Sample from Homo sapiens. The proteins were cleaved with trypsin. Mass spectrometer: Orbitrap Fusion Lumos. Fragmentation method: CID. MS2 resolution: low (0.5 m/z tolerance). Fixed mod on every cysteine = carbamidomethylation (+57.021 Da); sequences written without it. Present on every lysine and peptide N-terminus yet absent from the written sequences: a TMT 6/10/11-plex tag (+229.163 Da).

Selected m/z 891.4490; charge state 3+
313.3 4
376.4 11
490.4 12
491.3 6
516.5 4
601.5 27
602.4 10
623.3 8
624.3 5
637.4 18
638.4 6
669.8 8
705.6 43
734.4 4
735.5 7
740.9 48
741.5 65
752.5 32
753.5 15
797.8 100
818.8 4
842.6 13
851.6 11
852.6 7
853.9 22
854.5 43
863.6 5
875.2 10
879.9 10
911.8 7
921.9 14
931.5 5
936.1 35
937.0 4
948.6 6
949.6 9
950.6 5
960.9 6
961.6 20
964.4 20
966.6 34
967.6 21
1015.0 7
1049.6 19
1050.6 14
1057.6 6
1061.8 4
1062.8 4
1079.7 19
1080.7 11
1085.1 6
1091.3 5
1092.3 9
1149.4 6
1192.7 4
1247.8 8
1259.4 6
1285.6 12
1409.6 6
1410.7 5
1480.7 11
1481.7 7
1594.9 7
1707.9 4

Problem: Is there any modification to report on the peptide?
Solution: No, none.

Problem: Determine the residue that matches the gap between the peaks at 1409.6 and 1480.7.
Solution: Peak-to-peak difference 71.1; matches alanine (A), residue mass 71.0.

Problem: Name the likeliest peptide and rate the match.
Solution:
1) VSADTCSVCEAALLDVDFNK 99%

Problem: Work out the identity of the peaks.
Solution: y1 376.4 | y2 490.4 | y3 637.4 | y3 M+1 638.4 | b10(2+) 669.8 | b11(2+) 705.6 | y4-18 734.4 | y4-17 735.5 | b12(2+) 740.9 | y4 752.5 | y4 M+1 753.5 | b13(2+) 797.8 | y5 851.6 | y5 M+1 852.6 | b14(2+) 853.9 | b6 863.6 | y6-18 948.6 | y6-17 949.6 | y6 966.6 | y6 M+1 967.6 | b8 1049.6 | b8 M+1 1050.6 | y7 1079.7 | y7 M+1 1080.7 | b18(2+) 1092.3 | b19(2+) 1149.4 | y8 1192.7 | b11 1409.6 | b11 M+1 1410.7 | b12 1480.7 | b12 M+1 1481.7

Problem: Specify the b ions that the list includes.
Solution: b6, b8, b10, b11, b12, b13, b14, b18 and b19.